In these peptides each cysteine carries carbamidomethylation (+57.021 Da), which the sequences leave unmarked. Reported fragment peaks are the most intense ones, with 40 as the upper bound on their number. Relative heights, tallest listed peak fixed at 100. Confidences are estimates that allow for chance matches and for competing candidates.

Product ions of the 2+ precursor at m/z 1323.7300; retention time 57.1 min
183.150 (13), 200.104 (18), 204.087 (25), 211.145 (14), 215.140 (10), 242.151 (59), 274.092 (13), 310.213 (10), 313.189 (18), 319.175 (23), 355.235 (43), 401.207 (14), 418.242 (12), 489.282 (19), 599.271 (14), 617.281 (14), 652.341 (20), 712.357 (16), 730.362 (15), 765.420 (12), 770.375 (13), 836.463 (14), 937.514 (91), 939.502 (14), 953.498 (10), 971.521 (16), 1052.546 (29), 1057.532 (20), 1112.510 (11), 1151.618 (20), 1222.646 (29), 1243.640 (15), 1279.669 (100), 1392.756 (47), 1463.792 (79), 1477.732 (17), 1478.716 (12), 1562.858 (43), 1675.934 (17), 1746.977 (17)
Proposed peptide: LQLLTDSEALVALGAVDTALYAVGSR
Confidence in the match: 99%
Could also be: none in contention
Mods: none
Formula: C117H196N30O39
Theoretical neutral mass: 2645.4276 Da
Error: +6.7 ppm
Backbone bonds with an ion: 18 of 25
Protein: Complement C4 (C4, P19069)
Location: 588-613
Organism: Cavia porcellus
Observed mass: 2645.445 Da
Order not fixed by the main ion series: L1-Q2, L4-E8, G24-R26
Fragment assignments: 1279.669 = y13; 937.514 = y9; 1463.792 = y15; 242.151 = b2; 1392.756 = y14; 1562.858 = y16; 355.235 = b3; 1222.646 = y12; 1052.546 = y10; 319.175 = y3; 652.341 = y6; 1151.618 = y11; 489.282 = y5; 313.189 = int ALGA; 1675.934 = y17; 1746.977 = y18; 971.521 = b9; 836.463 = y8; 401.207 = int SEAL; 418.242 = y4; 765.420 = y7; 215.140 = int LT; 953.498 = b9-H2O

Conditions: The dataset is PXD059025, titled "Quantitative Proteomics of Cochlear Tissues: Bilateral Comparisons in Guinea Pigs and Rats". The study covers Rattus norvegicus and Cavia porcellus. Sample details: run type: fraction series; material: cochlea (whole tissue); health: healthy; extract: SDS-PAGE in-gel trypsin digest; fraction: gel slice 4. Digestion protease: trypsin. The mass spectrometer used was Q Exactive, with HCD as the fragmentation method.